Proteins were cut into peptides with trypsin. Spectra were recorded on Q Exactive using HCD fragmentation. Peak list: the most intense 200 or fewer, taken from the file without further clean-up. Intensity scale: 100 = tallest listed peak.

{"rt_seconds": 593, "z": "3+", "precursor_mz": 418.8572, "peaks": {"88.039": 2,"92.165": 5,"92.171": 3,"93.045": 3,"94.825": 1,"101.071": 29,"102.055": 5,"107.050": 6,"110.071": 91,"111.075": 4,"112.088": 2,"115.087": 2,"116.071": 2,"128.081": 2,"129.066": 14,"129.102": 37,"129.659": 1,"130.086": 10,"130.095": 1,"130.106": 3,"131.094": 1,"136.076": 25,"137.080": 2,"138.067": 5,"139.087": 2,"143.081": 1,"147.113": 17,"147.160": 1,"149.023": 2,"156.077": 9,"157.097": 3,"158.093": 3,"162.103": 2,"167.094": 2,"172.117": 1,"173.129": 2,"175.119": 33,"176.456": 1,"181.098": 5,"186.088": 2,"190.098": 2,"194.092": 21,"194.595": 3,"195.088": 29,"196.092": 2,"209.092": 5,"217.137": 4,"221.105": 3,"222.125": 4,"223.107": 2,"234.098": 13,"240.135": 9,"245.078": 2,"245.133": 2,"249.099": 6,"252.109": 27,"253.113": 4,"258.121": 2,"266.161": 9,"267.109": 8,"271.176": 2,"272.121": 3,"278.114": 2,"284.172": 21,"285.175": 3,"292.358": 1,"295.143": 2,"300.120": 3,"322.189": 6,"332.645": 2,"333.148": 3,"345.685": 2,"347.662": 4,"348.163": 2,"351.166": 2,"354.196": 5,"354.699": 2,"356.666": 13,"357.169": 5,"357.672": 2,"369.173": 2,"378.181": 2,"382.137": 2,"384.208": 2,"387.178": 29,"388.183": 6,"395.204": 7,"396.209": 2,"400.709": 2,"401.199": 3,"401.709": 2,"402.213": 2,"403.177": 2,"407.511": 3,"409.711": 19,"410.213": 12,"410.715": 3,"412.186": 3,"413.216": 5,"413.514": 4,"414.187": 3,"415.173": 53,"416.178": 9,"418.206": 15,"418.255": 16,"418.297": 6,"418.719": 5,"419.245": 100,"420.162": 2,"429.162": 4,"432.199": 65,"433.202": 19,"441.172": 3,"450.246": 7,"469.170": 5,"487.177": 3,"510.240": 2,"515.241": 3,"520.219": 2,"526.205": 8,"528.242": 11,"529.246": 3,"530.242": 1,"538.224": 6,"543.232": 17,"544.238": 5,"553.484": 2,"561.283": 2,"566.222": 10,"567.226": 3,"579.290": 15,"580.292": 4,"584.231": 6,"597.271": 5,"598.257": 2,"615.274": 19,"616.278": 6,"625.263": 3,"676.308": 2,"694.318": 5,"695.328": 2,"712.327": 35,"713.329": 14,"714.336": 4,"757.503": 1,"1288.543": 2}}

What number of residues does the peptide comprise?
Residue count: 11.

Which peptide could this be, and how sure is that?
#1 HGGYQPSDEHK | firm, 99%

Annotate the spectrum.
88.039 → imm D
101.071 → imm Q
102.055 → imm E
110.071 → imm H
111.075 → imm H 13C
129.102 → y1-H2O
130.086 → y1-NH3
136.076 → imm Y
137.080 → imm Y 13C
147.113 → y1
167.094 → a2
195.088 → b2
196.092 → b2 13C
234.098 → b3-H2O
245.078 → int(DE)
249.099 → int(EH-H2O)
252.109 → b3
253.113 → b3 13C
266.161 → y2-H2O
267.109 → int(EH)
272.121 → b5++
278.114 → int(GGY)
284.172 → y2
285.175 → y2 13C
300.120 → int(PSD)
347.662 → y6-H2O++
348.163 → y6-H2O++ 13C
356.666 → y6++
357.169 → y6++ 13C
357.672 → y6++ 13C2
382.137 → int(DEH)
387.178 → a4
388.183 → a4 13C
395.204 → y3-H2O
396.209 → y3-H2O 13C
412.186 → y7-NH3++
413.216 → y3
415.173 → b4
416.178 → b4 13C
429.162 → int(PSDE)
469.170 → int(SDEH)
526.205 → b5-NH3
528.242 → y4
529.246 → y4 13C
543.232 → b5
544.238 → b5 13C
566.222 → int(PSDEH)
567.226 → int(PSDEH) 13C
615.274 → y5
616.278 → y5 13C
694.318 → y6-H2O
695.328 → y6-H2O 13C
712.327 → y6
713.329 → y6 13C
714.336 → y6 13C2

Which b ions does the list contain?
b2, b3, b4 and b5.